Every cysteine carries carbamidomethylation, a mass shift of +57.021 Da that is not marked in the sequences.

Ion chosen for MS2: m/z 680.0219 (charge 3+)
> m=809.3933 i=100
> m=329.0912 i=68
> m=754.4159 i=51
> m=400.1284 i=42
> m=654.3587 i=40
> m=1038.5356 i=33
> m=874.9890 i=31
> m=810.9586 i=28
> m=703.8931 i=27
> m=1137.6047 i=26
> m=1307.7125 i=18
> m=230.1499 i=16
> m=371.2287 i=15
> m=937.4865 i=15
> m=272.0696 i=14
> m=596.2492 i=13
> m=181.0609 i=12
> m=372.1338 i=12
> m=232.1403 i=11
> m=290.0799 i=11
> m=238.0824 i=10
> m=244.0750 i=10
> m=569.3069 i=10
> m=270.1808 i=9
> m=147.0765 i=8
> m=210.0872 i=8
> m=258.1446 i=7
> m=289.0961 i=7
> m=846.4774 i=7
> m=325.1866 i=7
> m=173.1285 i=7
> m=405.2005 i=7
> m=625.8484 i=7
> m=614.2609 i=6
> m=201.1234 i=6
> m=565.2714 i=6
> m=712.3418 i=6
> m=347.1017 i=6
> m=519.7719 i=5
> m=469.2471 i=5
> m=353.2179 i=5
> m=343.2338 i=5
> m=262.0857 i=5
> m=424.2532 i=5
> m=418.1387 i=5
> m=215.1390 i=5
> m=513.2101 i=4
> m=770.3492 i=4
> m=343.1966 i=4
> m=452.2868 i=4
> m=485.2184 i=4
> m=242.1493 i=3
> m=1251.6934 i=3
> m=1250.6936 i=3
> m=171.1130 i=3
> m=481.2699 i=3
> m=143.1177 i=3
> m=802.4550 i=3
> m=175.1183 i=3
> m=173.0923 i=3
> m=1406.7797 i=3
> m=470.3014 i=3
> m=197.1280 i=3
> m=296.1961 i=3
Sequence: ECGALTVGIVTKPFGFEGR 0.99
Intensity explained: 86%; Bond coverage: 15 of 18; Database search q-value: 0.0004; Stretches of unproven order: E1-C2, G15-E17
Identified fragments:
- y7, 809.3933
- b3-H2O, 329.0912
- y14^2, 754.4159
- b4-H2O, 400.1284
- y12^2, 654.3587
- y9, 1038.5356
- y17^2, 874.9890
- y15^2, 810.9586
- y13^2, 703.8931
- y10, 1137.6047
- y12, 1307.7125
- internal TK, 230.1499
- internal LTVG, 371.2287
- y8, 937.4865
- b2-H2O, 272.0696
- y2, 232.1403
- b2, 290.0799
- y10^2, 569.3069
- internal VGI, 270.1808
- internal TVG, 258.1446
- internal CGA, 289.0961
- y16^2, 846.4774
- internal TV-CO, 173.1285
- y7^2, 405.2005
- y11^2, 625.8484
- b6-H2O, 614.2609
- internal TV, 201.1234
- y5, 565.2714
- y6, 712.3418
- b3, 347.1017
- y9^2, 519.7719
- y8^2, 469.2471
- a2, 262.0857
- b4, 418.1387
- internal LT, 215.1390
- b5-H2O, 513.2101
- b8-H2O, 770.3492
- internal GALT, 343.1966
- internal GAL, 242.1493
- y11 iso1, 1251.6934
- y11, 1250.6936
- internal GI, 171.1130
- internal GI-CO, 143.1177
- y1, 175.1183
- y13, 1406.7797
- internal LT-H2O, 197.1280

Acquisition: Conditions of this sample: organism: Synechococcus; treatment: cyanophage infection. Protease used: trypsin. The instrument was Q Exactive, and the fragmentation method was HCD.